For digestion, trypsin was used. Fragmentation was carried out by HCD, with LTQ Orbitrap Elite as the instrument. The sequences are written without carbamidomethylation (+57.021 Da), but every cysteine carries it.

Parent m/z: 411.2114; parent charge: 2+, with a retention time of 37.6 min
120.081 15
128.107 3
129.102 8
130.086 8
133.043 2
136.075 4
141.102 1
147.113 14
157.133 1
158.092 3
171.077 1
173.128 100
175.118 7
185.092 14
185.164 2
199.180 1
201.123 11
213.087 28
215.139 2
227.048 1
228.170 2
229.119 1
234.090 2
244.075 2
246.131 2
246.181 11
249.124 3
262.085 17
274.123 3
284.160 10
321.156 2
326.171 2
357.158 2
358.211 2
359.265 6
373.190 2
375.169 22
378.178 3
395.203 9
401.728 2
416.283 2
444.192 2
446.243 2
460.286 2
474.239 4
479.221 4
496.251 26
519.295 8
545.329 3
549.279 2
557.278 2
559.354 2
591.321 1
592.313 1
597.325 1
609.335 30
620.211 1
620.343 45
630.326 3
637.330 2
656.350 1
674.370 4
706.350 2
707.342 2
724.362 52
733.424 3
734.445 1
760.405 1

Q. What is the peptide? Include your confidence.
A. PDITGYR [confident]

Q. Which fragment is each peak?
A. 175.118 (y1), 395.203 (y3), 496.251 (y4), 609.335 (y5), 724.362 (y6), 213.087 (b2), 326.171 (b3), 158.092 (y1-NH3), 321.156 (y2-NH3), 378.178 (y3-NH3), 479.221 (y4-NH3), 591.321 (y5-H2O), 592.313 (y5-NH3), 706.350 (y6-H2O), 707.342 (y6-NH3), 185.092 (a2), 136.075 (imm Y)

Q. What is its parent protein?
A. Fibronectin (FN1, P02751), residues 1201 to 1207.

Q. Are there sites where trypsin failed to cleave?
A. Count: 0.

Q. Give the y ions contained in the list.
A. y1, y3, y4, y5 and y6.

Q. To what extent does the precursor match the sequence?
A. Against the calculated m/z of 411.2112, the error is +0.4 ppm.